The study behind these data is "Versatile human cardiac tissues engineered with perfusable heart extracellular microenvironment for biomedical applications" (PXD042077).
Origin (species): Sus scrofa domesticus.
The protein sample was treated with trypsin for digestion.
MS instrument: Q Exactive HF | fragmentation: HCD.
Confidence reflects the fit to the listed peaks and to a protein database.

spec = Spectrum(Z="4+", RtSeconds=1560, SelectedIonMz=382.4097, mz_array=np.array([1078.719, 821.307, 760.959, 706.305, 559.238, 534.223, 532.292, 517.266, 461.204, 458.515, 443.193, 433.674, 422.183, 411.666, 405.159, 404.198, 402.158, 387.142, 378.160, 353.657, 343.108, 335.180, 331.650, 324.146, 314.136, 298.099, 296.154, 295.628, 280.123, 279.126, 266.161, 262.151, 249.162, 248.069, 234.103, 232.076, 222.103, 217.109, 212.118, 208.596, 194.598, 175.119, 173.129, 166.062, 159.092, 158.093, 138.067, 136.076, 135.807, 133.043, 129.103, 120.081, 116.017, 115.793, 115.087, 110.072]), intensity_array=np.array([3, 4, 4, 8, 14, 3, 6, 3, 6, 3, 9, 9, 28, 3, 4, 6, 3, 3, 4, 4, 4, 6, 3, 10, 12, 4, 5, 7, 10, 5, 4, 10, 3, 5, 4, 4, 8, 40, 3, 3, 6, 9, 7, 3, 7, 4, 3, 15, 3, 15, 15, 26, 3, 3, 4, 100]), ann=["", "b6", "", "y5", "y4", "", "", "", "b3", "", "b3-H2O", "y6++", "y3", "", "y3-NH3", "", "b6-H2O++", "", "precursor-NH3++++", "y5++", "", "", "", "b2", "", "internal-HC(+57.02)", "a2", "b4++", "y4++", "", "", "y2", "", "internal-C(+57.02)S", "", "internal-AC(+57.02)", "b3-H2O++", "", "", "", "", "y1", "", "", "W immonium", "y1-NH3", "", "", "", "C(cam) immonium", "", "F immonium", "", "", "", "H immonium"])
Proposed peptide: HWHEAC(+57.02)FHC(+57.02)SR, probability 0.99
Modified residues: carbamidomethylation on C6 and carbamidomethylation on C9
Chemical formula: C65H87N23O17S2
Monoisotopic mass: 1525.6092 Da
Share of listed intensity explained: 63%
Cleavages seen: 9 of 10
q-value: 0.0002
Order taken from the database: H1-W2